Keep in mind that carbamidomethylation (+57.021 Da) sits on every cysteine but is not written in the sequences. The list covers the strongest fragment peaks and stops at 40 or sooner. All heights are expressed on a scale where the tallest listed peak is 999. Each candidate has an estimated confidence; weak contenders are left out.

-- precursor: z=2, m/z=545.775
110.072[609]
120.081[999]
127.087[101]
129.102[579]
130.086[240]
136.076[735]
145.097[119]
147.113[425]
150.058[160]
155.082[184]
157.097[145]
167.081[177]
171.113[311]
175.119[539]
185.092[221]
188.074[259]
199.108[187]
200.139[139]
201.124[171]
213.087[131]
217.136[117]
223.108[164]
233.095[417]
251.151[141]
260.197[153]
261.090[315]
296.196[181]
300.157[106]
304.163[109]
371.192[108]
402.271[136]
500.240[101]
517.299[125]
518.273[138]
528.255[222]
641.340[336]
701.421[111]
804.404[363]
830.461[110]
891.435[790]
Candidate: MEEAIDAAIK (99%)
Modified residues: none
Calculated monoisotopic mass: 1089.5376 Da
Intensity explained: 24%
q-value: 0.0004
Observed mass: 1089.535 Da
Stretches of unproven order: M1-E2, A4-I5
Peak identities:
m/z 129.102: y1-H2O
m/z 147.113: y1
m/z 233.095: a2
m/z 261.090: b2
m/z 130.086: y1-NH3
m/z 260.197: y2
m/z 402.271: y4
m/z 517.299: y5
m/z 701.421: y7
m/z 830.461: y8

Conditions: Species in the dataset: Spodoptera frugiperda and Trichoplusia ni. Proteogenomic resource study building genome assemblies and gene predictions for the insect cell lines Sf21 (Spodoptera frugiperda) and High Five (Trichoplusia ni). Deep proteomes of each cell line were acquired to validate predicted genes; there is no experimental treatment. The sample: strain: Sf21; material: cells; extract: tryptic peptides, high pH reversed-phase prefractionated; method: MaxQuant Andromeda peak list, HCD FTMS. Digestion of the proteins employed trypsin. Multiply charged fragments may be listed at their singly charged m/z, since the data were charge-deconvoluted.